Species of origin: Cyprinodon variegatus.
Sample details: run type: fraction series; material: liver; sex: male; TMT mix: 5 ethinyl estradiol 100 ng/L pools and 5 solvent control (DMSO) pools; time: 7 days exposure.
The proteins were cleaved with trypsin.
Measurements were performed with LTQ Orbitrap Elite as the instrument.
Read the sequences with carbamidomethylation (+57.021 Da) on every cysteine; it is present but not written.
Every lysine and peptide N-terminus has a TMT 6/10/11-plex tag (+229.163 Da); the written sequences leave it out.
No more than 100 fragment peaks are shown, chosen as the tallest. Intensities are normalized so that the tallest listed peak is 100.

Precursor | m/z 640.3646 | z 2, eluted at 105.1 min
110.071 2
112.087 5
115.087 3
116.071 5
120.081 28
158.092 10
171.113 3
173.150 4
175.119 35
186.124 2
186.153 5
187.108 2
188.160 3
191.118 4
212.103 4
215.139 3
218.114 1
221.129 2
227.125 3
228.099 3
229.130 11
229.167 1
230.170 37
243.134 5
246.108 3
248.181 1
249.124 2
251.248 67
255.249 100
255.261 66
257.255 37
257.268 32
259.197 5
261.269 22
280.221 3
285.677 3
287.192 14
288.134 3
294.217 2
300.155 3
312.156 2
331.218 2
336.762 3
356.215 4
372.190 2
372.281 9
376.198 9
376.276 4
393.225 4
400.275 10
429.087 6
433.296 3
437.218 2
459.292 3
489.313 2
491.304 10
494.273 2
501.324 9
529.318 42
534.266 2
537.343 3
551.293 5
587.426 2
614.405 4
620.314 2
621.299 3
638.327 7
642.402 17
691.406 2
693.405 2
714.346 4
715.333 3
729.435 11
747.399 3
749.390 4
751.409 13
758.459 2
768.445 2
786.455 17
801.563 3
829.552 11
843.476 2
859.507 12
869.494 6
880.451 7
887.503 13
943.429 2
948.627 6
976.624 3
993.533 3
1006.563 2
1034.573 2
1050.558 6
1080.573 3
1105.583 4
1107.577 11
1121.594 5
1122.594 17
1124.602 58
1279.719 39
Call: GLEISGTFAR, probability 99%
Mass error: +0.9 ppm
Explained intensity: 41%
Cleavages seen: 9 of 9
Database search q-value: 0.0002
Precursor neutral mass: 1278.715 Da
Stretches of unproven order: none
Ion assignments:
* 112.087 = imm. R-NH3
* 120.081 = imm. F
* 158.092 = y1-NH3
* 175.119 = y1
* 228.099 = int. SGT-H2O
* 229.130 = y2-NH3
* 230.170 = cleaved tag
* 246.108 = int. SGT
* 259.197 = a1
* 287.192 = b1
* 356.215 = int. LEI
* 372.281 = a2
* 376.198 = y3-NH3
* 393.225 = y3
* 400.275 = b2
* 494.273 = y4
* 501.324 = a3
* 529.318 = b3
* 534.266 = y5-NH3
* 551.293 = y5
* 614.405 = a4
* 620.314 = y6-H2O
* 621.299 = y6-NH3
* 638.327 = y6
* 642.402 = b4
* 729.435 = b5
* 751.409 = y7
* 758.459 = a6
* 768.445 = b6-H2O
* 786.455 = b6
* 859.507 = a7
* 869.494 = b7-H2O
* 880.451 = y8
* 887.503 = b7
* 993.533 = y9
* 1034.573 = b8
* 1279.719 = precursor
Probably co-isolated: KIEFPMPNEEAR, charge 3, m/z 640.35; its peaks: y6 715.333, b3 829.552, y8 943.429, b4 976.624